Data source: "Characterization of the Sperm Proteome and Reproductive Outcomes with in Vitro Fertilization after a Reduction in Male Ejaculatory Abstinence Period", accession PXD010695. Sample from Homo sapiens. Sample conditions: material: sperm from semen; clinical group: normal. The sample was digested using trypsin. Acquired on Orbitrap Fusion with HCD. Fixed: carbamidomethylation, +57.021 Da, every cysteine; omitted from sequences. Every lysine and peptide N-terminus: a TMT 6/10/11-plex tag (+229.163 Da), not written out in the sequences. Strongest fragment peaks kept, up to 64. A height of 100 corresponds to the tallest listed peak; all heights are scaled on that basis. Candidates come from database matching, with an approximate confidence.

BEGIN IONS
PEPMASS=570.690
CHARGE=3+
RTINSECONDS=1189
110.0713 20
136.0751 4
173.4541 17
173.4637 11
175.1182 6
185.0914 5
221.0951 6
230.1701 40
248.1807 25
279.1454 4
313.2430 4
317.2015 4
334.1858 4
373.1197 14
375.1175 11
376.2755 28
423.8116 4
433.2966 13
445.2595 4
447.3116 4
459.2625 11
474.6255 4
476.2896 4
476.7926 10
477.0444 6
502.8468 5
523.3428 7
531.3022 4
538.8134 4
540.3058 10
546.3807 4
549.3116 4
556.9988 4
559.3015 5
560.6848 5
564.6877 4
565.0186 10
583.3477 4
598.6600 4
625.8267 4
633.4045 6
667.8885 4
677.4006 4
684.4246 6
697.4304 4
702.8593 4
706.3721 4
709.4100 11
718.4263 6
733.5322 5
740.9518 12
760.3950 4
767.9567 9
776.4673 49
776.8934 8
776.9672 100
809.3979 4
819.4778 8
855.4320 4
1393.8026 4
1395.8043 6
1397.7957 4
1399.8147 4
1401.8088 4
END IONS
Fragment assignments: [(376.2755, "y1 +K"), (733.5322, "y2 +K"), (423.8116, "y3++ +L"), (502.8468, "y5++ +SA"), (633.4045, "y7++ +NF"), (697.4304, "y8++ +Q"), (317.2015, "b1 +S"), (445.2595, "b2 +Q"), (559.3015, "b3 +N"), (706.3721, "b4 +F"), (667.8885, "b8++"), (531.3022, "a3"), (564.6877, "precursor-H2O+++"), (565.0186, "precursor-NH3+++"), (230.1701, "tag ion")]
ID: SQNFSALKK
Estimated confidence: 0.90
PTMs: only the fixed ones | Chemical formula: C69[13C]12H135N16[15N]3O20 | Calculated monoisotopic mass: 1709.0444 Da | Backbone bonds with an ion: 7 of 8 | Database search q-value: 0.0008 | Source protein: Carboxypeptidase M (CPM, P14384) | Protein positions: 382-390 | Neutral mass: 1709.048 Da